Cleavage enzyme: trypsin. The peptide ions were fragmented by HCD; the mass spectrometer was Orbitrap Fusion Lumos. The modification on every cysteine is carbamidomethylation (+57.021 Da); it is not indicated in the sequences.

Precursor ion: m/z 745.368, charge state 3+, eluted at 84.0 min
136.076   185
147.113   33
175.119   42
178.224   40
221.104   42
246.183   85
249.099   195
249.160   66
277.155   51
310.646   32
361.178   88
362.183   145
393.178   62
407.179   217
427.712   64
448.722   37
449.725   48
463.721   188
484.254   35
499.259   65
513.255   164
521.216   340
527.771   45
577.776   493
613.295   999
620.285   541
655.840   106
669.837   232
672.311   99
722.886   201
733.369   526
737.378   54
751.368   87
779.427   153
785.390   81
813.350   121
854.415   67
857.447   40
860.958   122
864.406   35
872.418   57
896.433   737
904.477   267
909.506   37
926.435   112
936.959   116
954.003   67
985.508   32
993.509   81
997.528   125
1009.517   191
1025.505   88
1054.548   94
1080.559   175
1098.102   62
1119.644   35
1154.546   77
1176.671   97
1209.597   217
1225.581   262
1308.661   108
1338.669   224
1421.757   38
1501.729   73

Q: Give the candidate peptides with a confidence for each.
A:
1. [Gln->pyro-Glu]-QHLCGPHLVEALYLVCGER (firm, 99%)

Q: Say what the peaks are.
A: immonium Y = 136.076; y1+ = 175.119; a2+ = 221.104; b2+ = 249.099; LY-CO internal = 249.160; LY internal = 277.155; y5++ = 310.646; b3+ = 362.183; b7++ = 407.179; y7++ = 448.722; b8++ = 463.721; b9++ = 513.255; y4+ = 521.216; b10++ = 577.776; b11++ = 613.295; y5+ = 620.285; b12++ = 669.837; y6+ = 733.369; b13++ = 751.368; b7+ = 813.350; b15++ = 857.447; y7+ = 896.433; b8+ = 926.435; y16++ = 936.959; y17++ = 993.509; y8+ = 1009.517; b9+ = 1025.505; y9+ = 1080.559; b10+ = 1154.546; y10+ = 1209.597; b11+ = 1225.581; y11+ = 1308.661; b12+ = 1338.669; y12+ = 1421.757; b13+ = 1501.729